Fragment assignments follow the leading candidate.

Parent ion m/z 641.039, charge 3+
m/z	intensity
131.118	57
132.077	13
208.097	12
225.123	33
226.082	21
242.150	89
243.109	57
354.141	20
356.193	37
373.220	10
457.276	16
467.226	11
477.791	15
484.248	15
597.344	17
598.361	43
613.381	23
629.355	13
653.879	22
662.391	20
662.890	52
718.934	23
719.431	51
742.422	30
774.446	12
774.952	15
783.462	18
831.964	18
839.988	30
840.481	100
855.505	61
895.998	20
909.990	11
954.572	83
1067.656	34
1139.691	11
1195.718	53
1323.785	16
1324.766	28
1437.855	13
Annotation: 457.276 (y4), 613.381 (y5 +R), 742.422 (y6 +E), 855.505 (y7 +I), 954.572 (y8 +V), 477.791 (y8^2), 1067.656 (y9 +I), 1195.718 (y11 +GA), 598.361 (y11^2), 1323.785 (y12 +Q), 662.391 (y12^2), 718.934 (y13^2 +L), 839.988 (y15^2 +NQ), 242.150 (b2 +LQ), 356.193 (b3 +N), 484.248 (b4 +Q), 653.879 (y12-NH3^2), 774.446 (y14-NH3^2), 225.123 (b2-NH3), 467.226 (b4-NH3), 243.109 (internal QN), 662.890 (y12^2 iso1), 719.431 (y13^2 iso1), 774.952 (y14-NH3^2 iso1)
Proposed peptide: LQNQLQGAIVIERPNVK as its M+1 isotope - 0.85
Calculated mass: 1919.0952 Da | Measured neutral mass: 1920.095 Da (M+1 peak) | Stretches of unproven order: L1-Q2, G7-A8, P14-K17

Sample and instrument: The sample was sourced from Homo sapiens. Proteolysis: trypsin. Fragmentation was done with HCD.